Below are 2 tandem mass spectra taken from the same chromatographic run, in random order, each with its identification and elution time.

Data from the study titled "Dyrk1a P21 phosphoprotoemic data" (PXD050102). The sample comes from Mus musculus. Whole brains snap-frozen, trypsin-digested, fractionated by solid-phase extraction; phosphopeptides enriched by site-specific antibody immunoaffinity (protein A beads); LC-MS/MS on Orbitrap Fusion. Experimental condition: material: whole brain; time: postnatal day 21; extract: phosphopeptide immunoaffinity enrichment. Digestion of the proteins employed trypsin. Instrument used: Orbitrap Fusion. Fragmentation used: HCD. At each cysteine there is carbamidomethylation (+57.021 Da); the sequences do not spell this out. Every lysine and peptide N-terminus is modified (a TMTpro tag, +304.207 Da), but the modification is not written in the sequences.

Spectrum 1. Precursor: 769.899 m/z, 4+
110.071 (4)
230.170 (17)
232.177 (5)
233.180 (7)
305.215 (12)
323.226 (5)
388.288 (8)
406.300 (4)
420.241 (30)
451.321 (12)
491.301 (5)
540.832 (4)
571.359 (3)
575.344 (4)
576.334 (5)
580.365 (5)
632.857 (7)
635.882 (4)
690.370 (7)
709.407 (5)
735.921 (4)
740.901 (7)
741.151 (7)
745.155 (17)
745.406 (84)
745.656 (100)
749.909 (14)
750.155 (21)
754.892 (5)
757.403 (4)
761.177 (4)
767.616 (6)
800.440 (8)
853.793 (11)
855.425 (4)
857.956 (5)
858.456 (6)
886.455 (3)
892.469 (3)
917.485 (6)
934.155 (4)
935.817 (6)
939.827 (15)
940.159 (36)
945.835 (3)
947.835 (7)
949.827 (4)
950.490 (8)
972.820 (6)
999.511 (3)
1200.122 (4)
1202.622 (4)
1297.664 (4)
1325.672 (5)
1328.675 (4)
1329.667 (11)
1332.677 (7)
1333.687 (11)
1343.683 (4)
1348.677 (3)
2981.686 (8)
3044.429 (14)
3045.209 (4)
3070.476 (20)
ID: DKEVS(+79.97)DDEAEEKEEK - 99%
Peak identities: 745.656 precursor-H3PO4++++ M+1; 745.406 precursor-H3PO4++++; 420.241 b1; 305.215 whole tag; 451.321 y1; 800.440 y8++; 690.370 b7-H3PO4++; 632.857 b6-H3PO4++; 858.456 y9++ M+1; 580.365 y2; 857.956 y9++; 709.407 y3; 491.301 b3++; 754.892 b8-H3PO4++; 635.882 y5++; 540.832 b4++; 1200.122 b13-H3PO4++; 735.921 y7++; 575.344 b5-H3PO4++; 999.511 y12-H3PO4++; 571.359 y4++; 886.455 y14+++
RT (min): 49.1

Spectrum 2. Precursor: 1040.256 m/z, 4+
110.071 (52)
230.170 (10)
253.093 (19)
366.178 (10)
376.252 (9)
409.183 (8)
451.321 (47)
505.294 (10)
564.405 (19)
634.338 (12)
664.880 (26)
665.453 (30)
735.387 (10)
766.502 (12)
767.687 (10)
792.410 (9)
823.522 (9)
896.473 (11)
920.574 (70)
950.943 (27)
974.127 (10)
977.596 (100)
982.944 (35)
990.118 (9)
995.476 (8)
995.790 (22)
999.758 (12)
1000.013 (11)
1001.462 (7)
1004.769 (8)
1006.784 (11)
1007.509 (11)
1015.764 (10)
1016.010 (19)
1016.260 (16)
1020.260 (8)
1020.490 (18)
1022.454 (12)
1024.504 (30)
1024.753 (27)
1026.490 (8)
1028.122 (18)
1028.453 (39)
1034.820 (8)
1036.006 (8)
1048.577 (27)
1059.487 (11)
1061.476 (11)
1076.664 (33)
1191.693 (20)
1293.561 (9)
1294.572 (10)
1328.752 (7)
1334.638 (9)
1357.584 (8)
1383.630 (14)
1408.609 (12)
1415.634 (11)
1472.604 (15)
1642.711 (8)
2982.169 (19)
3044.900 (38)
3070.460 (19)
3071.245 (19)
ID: AEETGM(+15.99)SSEDDGLPRS(+79.97)PPEMSLLHDVGPGTTIK - 98%
Peak identities: 977.596 y7; 920.574 y6; 110.071 immonium H; 451.321 y1; 1028.453 b25+++ M+1; 982.944 b16-H3PO4++; 1076.664 y8; 665.453 y3; 1048.577 y17++; 664.880 y10++; 1191.693 y9; 253.093 HD internal; 1016.010 precursor-H3PO4++++ M+1; 564.405 y2; 1028.122 b25+++; 1016.260 precursor-H3PO4++++ M+2; 1472.604 b11; 766.502 y4; 1408.609 b11-CH4SO; 634.338 b3; 1415.634 b23++; 366.178 LHD internal; 735.387 b4; 505.294 b2; 1015.764 precursor-H3PO4++++; 823.522 y5; 376.252 b1; 792.410 b5; 1036.006 precursor-NH3++++; 409.183 HDVG internal; 1642.711 b13; 1357.584 b10; 1328.752 y10
RT (min): 111.7